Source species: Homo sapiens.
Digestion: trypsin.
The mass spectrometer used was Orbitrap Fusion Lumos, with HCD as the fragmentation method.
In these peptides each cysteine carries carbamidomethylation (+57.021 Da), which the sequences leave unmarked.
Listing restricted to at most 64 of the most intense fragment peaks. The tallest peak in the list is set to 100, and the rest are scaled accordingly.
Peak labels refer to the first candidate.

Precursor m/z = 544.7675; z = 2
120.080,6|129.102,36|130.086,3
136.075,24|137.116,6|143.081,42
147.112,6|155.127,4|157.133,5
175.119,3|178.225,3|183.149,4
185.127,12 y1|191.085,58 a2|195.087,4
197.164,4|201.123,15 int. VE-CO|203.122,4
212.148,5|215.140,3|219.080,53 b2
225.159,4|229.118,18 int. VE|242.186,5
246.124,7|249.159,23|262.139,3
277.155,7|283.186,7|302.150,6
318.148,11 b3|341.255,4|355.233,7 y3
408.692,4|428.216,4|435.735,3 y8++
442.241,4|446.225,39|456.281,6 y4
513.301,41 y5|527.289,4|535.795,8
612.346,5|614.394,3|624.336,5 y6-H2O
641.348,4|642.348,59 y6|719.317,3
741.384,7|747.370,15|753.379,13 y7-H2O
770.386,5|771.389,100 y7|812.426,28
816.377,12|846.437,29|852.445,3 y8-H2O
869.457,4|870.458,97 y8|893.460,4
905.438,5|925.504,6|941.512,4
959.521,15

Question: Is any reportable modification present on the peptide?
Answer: Reportable modification: yes; a heavy SILAC label on R10.

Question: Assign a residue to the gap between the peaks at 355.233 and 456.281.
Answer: The difference is 101.048, which corresponds to threonine (T), residue mass 101.048.

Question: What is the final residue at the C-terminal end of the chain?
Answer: The residue is arginine (R).

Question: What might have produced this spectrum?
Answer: SMVEEGTGLR[Label:13C(6)15N(4)]
Est. probability: 99%

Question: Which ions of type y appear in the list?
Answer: y1, y3, y4, y5, y6, y7 and y8.

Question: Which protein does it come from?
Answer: Plectin (PLEC, Q15149), residues 4590 to 4599.

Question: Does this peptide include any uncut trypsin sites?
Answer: No.

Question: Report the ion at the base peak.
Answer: m/z 771.389 is y7: the last 7 residues (EEGTGLR), charge 1+.